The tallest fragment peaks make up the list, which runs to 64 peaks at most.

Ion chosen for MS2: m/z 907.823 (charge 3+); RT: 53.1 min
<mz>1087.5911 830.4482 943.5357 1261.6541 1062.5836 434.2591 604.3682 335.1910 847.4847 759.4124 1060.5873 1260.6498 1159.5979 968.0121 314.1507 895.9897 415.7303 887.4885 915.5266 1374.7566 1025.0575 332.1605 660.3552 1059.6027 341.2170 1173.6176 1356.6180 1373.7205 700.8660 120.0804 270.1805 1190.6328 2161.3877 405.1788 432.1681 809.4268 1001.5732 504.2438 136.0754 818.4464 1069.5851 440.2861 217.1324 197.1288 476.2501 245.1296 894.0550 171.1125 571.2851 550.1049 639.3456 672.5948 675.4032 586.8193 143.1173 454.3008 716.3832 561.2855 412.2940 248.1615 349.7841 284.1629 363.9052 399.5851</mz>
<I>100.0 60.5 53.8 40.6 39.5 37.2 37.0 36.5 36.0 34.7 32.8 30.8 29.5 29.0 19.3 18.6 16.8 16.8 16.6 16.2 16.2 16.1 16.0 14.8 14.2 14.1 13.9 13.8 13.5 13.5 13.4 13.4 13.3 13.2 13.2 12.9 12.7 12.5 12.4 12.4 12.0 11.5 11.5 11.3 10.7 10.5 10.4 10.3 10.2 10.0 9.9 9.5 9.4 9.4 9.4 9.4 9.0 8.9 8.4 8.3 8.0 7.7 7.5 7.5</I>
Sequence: RAGEFVVALGSPFSLQNTATAGIVSTK (99%)
Modified residues: none | Chemical formula: C121H197N33O38 | Intensity explained: 60% | Backbone bonds with an ion: 14 of 26 | Source protein: Serine protease HTRA4 (HTRA4, P83105) | Residues: 272-298 | Taxon: Homo sapiens | Neutral mass: 2720.447 Da | Residues whose order the peaks leave open: R1-F5, G10-S11, P12-L15, N17-T18, A19-T20, G22-I23, T26-K27
Fragment annotation: b11 1087.5911; b8 830.4482; b9 943.5357; y11 1062.5836; y4 434.2591; y6 604.3682; y3 335.1910; y9 847.4847; b7 759.4124; int. SPF-H2O 314.1507; b8++ 415.7303; int. SPF 332.1605; b6 660.3552; int. VALG 341.2170; y12-NH3 1173.6176; y14-NH3 1373.7205; b14-H2O++ 700.8660; imm. F 120.0804; int. VVA 270.1805; y12 1190.6328; int. AGEF 405.1788; y16-NH3++ 809.4268; b11-H2O 1069.5851; int. PF-CO 217.1324; int. FSLQ 476.2501; int. PF 245.1296; int. VA 171.1125; y7 675.4032; y12-H2O++ 586.8193; int. VA-CO 143.1173; b5 561.2855; y2 248.1615

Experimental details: Biological source: Homo sapiens. Ions fragmented via HCD.